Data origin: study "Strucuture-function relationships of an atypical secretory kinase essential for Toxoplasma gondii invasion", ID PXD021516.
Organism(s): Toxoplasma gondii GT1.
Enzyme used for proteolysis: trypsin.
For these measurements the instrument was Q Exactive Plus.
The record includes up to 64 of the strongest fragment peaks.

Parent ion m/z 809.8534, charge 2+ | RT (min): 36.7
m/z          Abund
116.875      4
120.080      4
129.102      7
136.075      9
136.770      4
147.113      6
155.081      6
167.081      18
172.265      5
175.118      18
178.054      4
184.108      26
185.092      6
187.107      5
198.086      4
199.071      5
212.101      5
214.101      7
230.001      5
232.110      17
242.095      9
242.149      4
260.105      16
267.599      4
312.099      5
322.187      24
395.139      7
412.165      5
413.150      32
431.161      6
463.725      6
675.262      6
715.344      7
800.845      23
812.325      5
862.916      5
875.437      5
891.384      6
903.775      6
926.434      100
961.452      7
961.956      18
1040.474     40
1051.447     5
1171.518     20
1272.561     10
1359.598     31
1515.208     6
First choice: QMSTMNPNYTEFR, 99%
Modifications: none; Theoretical neutral mass: 1617.6916 Da; Precursor error: +0.4 ppm; Intensity explained: 65%; Neutral mass: 1617.692 Da; Residues whose order the peaks leave open: Q1-M2, P7-N8, Y9-E11
What each peak is:
| m/z | ion |
|---|---|
| 120.080 | immonium F |
| 136.075 | immonium Y |
| 175.118 | y1 |
| 184.108 | NP-CO internal |
| 212.101 | NP internal |
| 232.110 | a2 |
| 242.095 | b2-H2O |
| 260.105 | b2 |
| 322.187 | y2 |
| 431.161 | b4-NH3 |
| 463.725 | y7++ |
| 675.262 | b6-H2O |
| 715.344 | y5 |
| 800.845 | precursor-H2O++ |
| 926.434 | y7 |
| 1040.474 | y8 |
| 1171.518 | y9 |
| 1272.561 | y10 |
| 1359.598 | y11 |